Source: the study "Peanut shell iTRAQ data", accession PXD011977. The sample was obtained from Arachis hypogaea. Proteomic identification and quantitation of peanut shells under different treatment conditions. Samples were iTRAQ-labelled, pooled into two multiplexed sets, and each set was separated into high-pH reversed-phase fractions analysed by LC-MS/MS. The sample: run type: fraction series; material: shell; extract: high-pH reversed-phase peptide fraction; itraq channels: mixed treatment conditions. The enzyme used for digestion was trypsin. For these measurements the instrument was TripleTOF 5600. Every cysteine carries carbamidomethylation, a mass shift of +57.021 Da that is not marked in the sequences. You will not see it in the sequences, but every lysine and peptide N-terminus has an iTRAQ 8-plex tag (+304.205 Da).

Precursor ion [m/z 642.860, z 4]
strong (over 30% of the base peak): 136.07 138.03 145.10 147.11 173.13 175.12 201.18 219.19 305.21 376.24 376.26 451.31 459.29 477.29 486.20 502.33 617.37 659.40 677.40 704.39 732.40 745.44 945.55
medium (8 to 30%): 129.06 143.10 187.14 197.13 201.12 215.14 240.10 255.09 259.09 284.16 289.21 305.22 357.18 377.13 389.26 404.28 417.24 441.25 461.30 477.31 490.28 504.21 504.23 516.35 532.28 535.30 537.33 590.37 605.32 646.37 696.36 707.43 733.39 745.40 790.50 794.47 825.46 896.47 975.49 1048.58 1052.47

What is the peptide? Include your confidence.
  ATISLEEIKNETVDLER (prob. 0.99)

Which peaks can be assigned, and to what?
659.40 b4-H2O+, 459.29 b2-H2O+, 677.40 b4+, 376.26 b1+, 704.39 y9++, 477.29 b2+, 417.24 y3+, 532.28 y4+, 975.49 y8+, 790.50 b5+, 590.37 b3+, 1048.58 b7+, 825.46 y11++

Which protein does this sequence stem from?
Plasma membrane ATPase (Ahy_A04g020463, A0A445DHT1), residues 6 to 22.